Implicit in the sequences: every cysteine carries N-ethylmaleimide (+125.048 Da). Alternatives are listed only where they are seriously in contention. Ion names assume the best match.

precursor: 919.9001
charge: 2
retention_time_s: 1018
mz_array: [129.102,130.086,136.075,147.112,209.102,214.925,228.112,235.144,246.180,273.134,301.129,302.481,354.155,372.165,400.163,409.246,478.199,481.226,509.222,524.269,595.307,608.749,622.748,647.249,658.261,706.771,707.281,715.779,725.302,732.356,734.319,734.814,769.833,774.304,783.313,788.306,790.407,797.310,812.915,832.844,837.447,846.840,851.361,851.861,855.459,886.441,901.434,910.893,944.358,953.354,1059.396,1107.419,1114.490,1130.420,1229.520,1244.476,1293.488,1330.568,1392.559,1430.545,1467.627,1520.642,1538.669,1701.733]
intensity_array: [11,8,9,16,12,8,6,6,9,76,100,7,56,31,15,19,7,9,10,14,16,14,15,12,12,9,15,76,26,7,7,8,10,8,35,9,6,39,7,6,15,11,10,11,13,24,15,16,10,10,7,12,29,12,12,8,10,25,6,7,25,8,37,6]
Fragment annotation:
147.112 → y1 +K
246.180 → y2 +V
409.246 → y3 +Y
524.269 → y4 +D
595.307 → y5 +A
732.356 → y6 +H
886.441 → y8 +PG
1114.490 → y9 +C
1229.520 → y10 +D
1330.568 → y11 +T
1467.627 → y12 +H
734.319 → y12^2+
1538.669 → y13 +A
769.833 → y13^2+
1701.733 → y14 +Y
851.361 → y14^2+
301.129 → b2 +HY
372.165 → b3 +A
509.222 → b4 +H
725.302 → b6 +TD
953.354 → b7 +C
1107.419 → b9 +PG
1244.476 → b10 +H
622.748 → b10^2+
658.261 → b11^2+ +A
1430.545 → b12 +D
715.779 → b12^2+
797.310 → b13^2+ +Y
846.840 → b14^2+ +V
129.102 → y1-H2O
130.086 → y1-NH3
1520.642 → y13-H2O
354.155 → b3-H2O
707.281 → b6-H2O
706.771 → b12-H2O^2+
788.306 → b13-H2O^2+
273.134 → a2
481.226 → a4
910.893 → prec-H2O^2+
209.102 → int. AH
478.199 → int. PGHAD
136.075 → immonium Y
734.814 → y12^2+ isotope
851.861 → y14^2+ isotope
Assignment: HYAHTDCPGHADYVK
Estimated confidence: 0.99
Modifications: only the fixed ones | Molecular formula: C81H111N23O25S | Monoisotopic mass: 1837.7842 Da | Mass error: +0.8 ppm | Cleavages seen: 13 of 14 | Precursor neutral mass: 1837.786 Da | Stretches of unproven order: P8-G9

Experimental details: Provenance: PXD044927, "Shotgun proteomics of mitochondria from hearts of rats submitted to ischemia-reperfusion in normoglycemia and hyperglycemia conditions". In terms of species, the sample is from Rattus norvegicus. Conditions of this sample: material: cardiac mitochondria; treatment: ex vivo ischemia-reperfusion; medium: hyperglycemic Krebs-Henseleit buffer. The digest was prepared with trypsin. Note that the instrument was Q Exactive HF.